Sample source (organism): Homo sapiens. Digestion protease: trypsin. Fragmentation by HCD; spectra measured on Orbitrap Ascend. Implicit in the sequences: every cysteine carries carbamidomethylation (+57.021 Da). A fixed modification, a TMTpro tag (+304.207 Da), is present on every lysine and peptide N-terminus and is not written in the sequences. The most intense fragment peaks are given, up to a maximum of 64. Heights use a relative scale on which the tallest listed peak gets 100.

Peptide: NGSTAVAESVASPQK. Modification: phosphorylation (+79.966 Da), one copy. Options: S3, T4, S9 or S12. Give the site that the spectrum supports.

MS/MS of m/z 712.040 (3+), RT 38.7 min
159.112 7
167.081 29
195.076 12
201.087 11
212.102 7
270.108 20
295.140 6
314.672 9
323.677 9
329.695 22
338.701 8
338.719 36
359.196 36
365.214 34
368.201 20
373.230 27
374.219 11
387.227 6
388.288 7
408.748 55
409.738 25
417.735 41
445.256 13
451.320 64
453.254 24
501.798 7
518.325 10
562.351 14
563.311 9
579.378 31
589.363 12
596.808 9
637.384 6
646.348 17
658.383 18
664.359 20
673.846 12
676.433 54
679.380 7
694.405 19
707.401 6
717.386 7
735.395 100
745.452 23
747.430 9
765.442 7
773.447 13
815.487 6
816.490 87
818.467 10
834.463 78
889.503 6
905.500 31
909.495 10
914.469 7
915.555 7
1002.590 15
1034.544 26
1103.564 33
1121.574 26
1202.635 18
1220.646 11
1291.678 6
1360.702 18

The modification is placed on S12, which gives NGSTAVAESVAS[Phospho]PQK. Judged by y5 at 914.469, b9 at 1121.574 and b10 at 1220.646, the fit is to S12 and not to S9. Localization to S12 is in line with b5 at 735.395, b6 at 834.463 and b7 at 905.500; localization to T4 is not. b5 at 735.395, b6 at 834.463 and b7 at 905.500 will fit S12 but will not fit S3.

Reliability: 99%
Labelled peaks: 735.40 -> b5; 816.49 -> y5-H3PO4; 834.46 -> b6; 451.32 -> y1; 408.75 -> y5-H3PO4++; 676.43 -> y3; 338.72 -> y3++; 1103.56 -> b9-H2O; 905.50 -> b7; 579.38 -> y2; 373.23 -> y4-H3PO4++; 1034.54 -> b8; 1121.57 -> b9; 745.45 -> y4-H3PO4; 664.36 -> b4; 1202.64 -> b10-H2O; 1360.70 -> b12-H3PO4; 646.35 -> b4-H2O; 1002.59 -> y7-H3PO4; 562.35 -> y2-NH3; 201.09 -> int. AE; 1220.65 -> b10; 563.31 -> b3; 501.80 -> y7-H3PO4++; 679.38 -> p-H3PO4+++; 915.56 -> y6-H3PO4; 914.47 -> y5; 717.39 -> b5-H2O; 707.40 -> a5; 1291.68 -> b11